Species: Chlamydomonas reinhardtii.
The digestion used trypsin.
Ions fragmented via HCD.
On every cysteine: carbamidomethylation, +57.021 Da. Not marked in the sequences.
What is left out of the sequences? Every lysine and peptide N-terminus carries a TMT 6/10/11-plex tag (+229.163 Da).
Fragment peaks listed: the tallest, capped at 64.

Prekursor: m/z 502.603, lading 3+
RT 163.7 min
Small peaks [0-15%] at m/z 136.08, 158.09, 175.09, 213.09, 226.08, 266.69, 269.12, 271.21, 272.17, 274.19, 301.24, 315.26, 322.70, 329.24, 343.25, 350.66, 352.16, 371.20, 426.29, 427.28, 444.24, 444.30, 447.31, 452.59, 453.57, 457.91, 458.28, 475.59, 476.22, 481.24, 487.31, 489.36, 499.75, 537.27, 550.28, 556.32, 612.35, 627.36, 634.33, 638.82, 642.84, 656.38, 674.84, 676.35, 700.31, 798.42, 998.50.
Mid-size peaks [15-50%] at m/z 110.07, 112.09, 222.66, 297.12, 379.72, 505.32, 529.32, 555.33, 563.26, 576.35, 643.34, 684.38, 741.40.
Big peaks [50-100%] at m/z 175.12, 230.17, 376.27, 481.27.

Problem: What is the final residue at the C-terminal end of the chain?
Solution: It is arginine (R).

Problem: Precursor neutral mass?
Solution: By the relation M = (m/z − 1.00728) × 3, M is 1504.787 Da.

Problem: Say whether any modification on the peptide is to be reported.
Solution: Yes, as follows: oxidation on M2.

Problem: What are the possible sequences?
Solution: LM(ox)EENAELRR
Confidence in the match: 99%

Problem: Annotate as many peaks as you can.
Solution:
* 112.09 = immonium R-NH3
* 158.09 = y1-NH3+
* 175.12 = y1+
* 222.66 = y3++
* 230.17 = whole tag
* 315.26 = a1+
* 322.70 = y5++
* 343.25 = b1+
* 371.20 = y6-NH3++
* 379.72 = y6++
* 426.29 = y3-H2O+
* 427.28 = y3-NH3+
* 444.24 = y7++
* 444.30 = y3+
* 481.27 = p-CH4SO+++
* 499.75 = y8-H2O++
* 555.33 = y4-H2O+
* 556.32 = y4-NH3+
* 627.36 = y5-NH3+
* 684.38 = b4-CH4SO+
* 741.40 = y6-NH3+
* 798.42 = b5-CH4SO+
* 998.50 = y8-H2O+

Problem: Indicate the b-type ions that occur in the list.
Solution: b1.

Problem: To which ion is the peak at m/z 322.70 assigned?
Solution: m/z 322.70 is labelled y5++, which refers to the last 5 residues (AELRR), charge 2+.

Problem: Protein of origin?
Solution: Cilia- and flagella-associated protein 157 (CFAP157, A8JID5), residues 809 to 818 (other genes whose proteins hold it: 1).